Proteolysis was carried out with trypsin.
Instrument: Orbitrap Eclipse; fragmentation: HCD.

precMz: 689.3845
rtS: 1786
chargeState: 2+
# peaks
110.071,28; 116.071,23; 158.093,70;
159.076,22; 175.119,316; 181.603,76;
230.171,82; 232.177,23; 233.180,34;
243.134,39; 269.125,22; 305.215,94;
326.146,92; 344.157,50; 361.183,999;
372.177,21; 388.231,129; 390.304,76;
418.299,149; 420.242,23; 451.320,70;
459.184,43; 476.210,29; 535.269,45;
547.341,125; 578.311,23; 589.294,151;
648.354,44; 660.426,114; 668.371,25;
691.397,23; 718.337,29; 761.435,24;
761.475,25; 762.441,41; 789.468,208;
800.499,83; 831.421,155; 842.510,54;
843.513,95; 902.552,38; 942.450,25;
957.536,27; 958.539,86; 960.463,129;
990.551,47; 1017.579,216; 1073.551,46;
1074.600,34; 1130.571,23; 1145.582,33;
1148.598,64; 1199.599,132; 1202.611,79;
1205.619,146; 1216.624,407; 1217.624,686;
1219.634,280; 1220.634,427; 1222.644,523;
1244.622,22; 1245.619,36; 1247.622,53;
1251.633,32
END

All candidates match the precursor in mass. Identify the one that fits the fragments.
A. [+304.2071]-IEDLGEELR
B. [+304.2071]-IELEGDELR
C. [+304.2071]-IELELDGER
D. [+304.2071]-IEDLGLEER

C, which is [+304.2071]-IELELDGER. The counts of b and y ions that match are 5 for A, 9 for B, 14 for C and 6 for D.

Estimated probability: 0.99
Peak assignments: 158.09 is y1-NH3 | 175.12 is y1 | 243.13 is EL internal | 305.22 is cleaved tag | 344.16 is y3-NH3 | 361.18 is y3 | 372.18 is ELE internal | 390.30 is a1 | 418.30 is b1 | 459.18 is y4-NH3 | 476.21 is y4 | 547.34 is b2 | 589.29 is y5 | 660.43 is b3 | 718.34 is y6 | 761.48 is a4 | 789.47 is b4 | 831.42 is y7 | 902.55 is b5 | 942.45 is y8-H2O | 960.46 is y8 | 1017.58 is b6 | 1074.60 is b7